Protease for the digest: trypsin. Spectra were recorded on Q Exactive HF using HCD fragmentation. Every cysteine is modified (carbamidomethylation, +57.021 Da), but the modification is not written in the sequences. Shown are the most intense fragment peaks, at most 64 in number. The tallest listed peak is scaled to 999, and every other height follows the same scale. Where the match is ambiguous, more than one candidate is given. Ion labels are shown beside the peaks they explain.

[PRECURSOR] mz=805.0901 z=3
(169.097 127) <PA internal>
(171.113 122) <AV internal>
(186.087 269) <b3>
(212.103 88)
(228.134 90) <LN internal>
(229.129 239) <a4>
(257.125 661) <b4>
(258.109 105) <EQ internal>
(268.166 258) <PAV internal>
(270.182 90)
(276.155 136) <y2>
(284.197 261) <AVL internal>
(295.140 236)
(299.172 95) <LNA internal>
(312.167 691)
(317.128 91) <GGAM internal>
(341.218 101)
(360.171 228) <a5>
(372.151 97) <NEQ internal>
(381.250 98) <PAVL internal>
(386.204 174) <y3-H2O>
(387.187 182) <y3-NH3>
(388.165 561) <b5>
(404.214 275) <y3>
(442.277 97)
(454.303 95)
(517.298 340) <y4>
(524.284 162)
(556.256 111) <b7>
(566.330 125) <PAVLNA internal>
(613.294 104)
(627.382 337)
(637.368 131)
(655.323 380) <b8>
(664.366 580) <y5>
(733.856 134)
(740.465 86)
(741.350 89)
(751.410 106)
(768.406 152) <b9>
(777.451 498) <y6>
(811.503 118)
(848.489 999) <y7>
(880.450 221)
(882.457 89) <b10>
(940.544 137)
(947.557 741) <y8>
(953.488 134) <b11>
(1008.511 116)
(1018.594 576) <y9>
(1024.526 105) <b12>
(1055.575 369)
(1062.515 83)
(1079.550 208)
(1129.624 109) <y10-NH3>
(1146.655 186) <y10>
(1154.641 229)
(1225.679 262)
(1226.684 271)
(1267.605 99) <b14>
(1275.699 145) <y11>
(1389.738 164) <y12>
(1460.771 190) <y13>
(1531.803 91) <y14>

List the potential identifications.
AGGAMPAVLNAANEQAVALFLQEK
Chance of being right: 0.99

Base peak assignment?
The identity of the m/z 848.489 peak is y7: the last 7 residues (ALFLQEK), charge 1+.